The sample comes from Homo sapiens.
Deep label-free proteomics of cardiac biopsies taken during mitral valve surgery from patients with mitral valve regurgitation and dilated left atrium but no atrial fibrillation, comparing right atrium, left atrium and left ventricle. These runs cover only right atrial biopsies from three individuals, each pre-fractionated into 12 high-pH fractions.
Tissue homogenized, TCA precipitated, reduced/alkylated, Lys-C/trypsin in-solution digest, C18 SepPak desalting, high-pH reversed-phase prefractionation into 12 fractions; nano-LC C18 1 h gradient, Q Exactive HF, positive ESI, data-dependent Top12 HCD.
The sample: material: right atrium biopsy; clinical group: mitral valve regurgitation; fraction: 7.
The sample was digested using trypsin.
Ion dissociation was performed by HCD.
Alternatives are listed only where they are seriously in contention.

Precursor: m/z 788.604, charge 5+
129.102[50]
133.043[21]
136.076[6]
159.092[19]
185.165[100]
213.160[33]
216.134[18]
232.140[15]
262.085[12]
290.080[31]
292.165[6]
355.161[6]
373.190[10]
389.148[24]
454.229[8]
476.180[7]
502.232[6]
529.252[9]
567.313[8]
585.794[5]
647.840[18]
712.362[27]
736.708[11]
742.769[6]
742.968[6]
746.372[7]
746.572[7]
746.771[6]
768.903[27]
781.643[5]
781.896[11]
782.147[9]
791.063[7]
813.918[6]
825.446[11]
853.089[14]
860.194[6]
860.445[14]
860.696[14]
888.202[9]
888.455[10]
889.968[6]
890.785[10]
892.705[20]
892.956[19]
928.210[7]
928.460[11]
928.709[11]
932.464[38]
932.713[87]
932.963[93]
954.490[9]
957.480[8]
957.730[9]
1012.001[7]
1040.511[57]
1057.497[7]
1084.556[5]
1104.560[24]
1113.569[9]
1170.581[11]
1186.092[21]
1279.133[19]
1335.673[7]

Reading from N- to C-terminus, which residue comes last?
That is arginine (R).

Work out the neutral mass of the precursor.
It comes to 3937.984 Da, via (m/z − 1.00728) × 5.

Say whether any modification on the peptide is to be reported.
Yes, the peptide has carbamidomethylation on C3.

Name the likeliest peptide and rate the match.
LVC[+57.0215]EVSKPGAEVIWYKGDEEIIETGRYEILTEGR
Match probability: 99%
Alternatives: none

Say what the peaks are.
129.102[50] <unassigned>
133.043[21] <immonium C(cam)>
136.076[6] <immonium Y>
159.092[19] <immonium W>
185.165[100] <a2+>
213.160[33] <b2+>
216.134[18] <int(SK)>
232.140[15] <y2+>
262.085[12] <int(C[+57.0215]E-CO)>
290.080[31] <int(C[+57.0215]E)>
292.165[6] <int(YK)>
355.161[6] <int(PGAE)>
373.190[10] <b3+>
389.148[24] <int(VC[+57.0215]E)>
454.229[8] <int(PGAEV)>
476.180[7] <int(C[+57.0215]EVS)>
502.232[6] <b4+>
529.252[9] <unassigned>
567.313[8] <int(PGAEVI)>
585.794[5] <b11++>
647.840[18] <y11++>
712.362[27] <y12++>
736.708[11] <y19+++>
742.769[6] <unassigned>
742.968[6] <unassigned>
746.372[7] <unassigned>
746.572[7] <unassigned>
746.771[6] <unassigned>
768.903[27] <y13++>
781.643[5] <unassigned>
781.896[11] <unassigned>
782.147[9] <unassigned>
791.063[7] <y20+++>
813.918[6] <unassigned>
825.446[11] <y14++>
853.089[14] <y21+++>
860.194[6] <unassigned>
860.445[14] <unassigned>
860.696[14] <unassigned>
888.202[9] <unassigned>
888.455[10] <unassigned>
889.968[6] <y15++>
890.785[10] <y22+++>
892.705[20] <unassigned>
892.956[19] <unassigned>
928.210[7] <unassigned>
928.460[11] <unassigned>
928.709[11] <unassigned>
932.464[38] <unassigned>
932.713[87] <unassigned>
932.963[93] <unassigned>
954.490[9] <y16++>
957.480[8] <unassigned>
957.730[9] <unassigned>
1012.001[7] <y17++>
1040.511[57] <y18++>
1057.497[7] <unassigned>
1084.556[5] <unassigned>
1104.560[24] <y19++>
1113.569[9] <y29+++>
1170.581[11] <b11+>
1186.092[21] <y20++>
1279.133[19] <y21++>
1335.673[7] <y22++>

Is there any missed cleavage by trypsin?
The missed-cleavage count is 2, with no cut after K16 and R26.

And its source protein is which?
Titin (TTN, Q8WZ42), residues 13409 to 13442.

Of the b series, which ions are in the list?
b2, b3, b4 and b11.

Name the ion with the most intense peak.
The ion at m/z 185.165 is a2+, corresponding to the first 2 residues (LV), charge 1+, minus CO.